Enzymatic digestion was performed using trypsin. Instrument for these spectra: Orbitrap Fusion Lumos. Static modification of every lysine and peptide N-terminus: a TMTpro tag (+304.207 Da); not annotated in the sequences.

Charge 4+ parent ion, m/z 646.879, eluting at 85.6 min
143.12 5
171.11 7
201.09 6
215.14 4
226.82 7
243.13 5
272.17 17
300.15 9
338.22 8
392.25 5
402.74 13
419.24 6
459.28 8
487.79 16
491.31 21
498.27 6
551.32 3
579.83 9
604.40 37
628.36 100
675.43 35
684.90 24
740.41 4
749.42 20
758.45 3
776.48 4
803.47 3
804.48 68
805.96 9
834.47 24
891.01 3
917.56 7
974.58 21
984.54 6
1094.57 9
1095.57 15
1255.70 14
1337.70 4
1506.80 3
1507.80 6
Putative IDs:
1. SVLAELGLELPGGNKPEPR: firm
Elemental formula: C103[13C]14H196N26[15N]4O34
Monoisotopic mass: 2583.4881 Da
Bonds covered: 14 of 18
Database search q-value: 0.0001
Marked peaks: {"y2 +PR": 272.17, "y4 +PE": 498.27, "y7(2+) +GNK": 551.32, "y8(2+) +G": 579.83, "y9 +P": 1255.70, "y9(2+)": 628.36, "y9(3+)": 419.24, "y10(2+) +L": 684.90, "y11(2+) +E": 749.42, "y12(2+) +L": 805.96, "y13(2+) +G": 834.47, "y14(2+) +L": 891.01, "b1 +S": 392.25, "b2 +V": 491.31, "b3 +L": 604.40, "b4 +A": 675.43, "b5 +E": 804.48, "b6 +L": 917.56, "b7 +G": 974.58, "y11-18(2+)": 740.41, "a5": 776.48, "internal-LG-28": 143.12, "internal-LG": 171.11, "internal-AE": 201.09, "internal-EL-28": 215.14, "internal-EL": 243.13, "internal-ELG": 300.15, "internal-PGGNK": 758.45}